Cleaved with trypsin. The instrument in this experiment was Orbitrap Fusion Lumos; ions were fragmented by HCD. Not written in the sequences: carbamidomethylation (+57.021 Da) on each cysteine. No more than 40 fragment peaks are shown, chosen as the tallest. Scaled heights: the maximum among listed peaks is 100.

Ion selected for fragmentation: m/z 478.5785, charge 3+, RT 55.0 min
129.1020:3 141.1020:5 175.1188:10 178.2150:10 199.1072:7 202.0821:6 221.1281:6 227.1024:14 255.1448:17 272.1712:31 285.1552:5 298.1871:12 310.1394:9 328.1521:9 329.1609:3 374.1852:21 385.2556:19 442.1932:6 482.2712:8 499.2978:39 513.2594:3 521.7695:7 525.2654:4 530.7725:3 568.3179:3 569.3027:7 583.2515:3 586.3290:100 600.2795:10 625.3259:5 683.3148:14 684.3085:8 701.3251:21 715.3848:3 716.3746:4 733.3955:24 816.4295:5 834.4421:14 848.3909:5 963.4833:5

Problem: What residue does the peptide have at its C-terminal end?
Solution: R (arginine).

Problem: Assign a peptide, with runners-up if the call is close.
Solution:
1. K[GG]MPETFSNLPR: 99%

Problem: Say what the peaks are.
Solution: y1 (175.12) | int PE-CO (199.11) | int SN (202.08) | int PE (227.10) | y2-NH3 (255.14) | y2 (272.17) | y5-NH3^2+ (285.16) | int PET-H2O (310.14) | int PET (328.15) | b2 (374.19) | y3 (385.26) | y4-NH3 (482.27) | y4 (499.30) | y9-H2O^2+ (521.77) | y9^2+ (530.77) | y5-H2O (568.32) | y5-NH3 (569.30) | b4-NH3 (583.25) | y5 (586.33) | b4 (600.28) | b5-H2O (683.31) | b5-NH3 (684.31) | b5 (701.33) | y6-H2O (715.38) | y6-NH3 (716.37) | y6 (733.40) | y7-H2O (816.43) | y7 (834.44) | b6 (848.39) | y8 (963.48)

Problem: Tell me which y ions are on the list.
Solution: y1, y2, y3, y4, y5, y6, y7, y8 and y9.

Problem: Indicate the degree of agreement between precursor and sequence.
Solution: The mass error is +0.3 ppm, as the calculated m/z is 478.5784.

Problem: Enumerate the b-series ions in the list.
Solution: b2, b4, b5 and b6.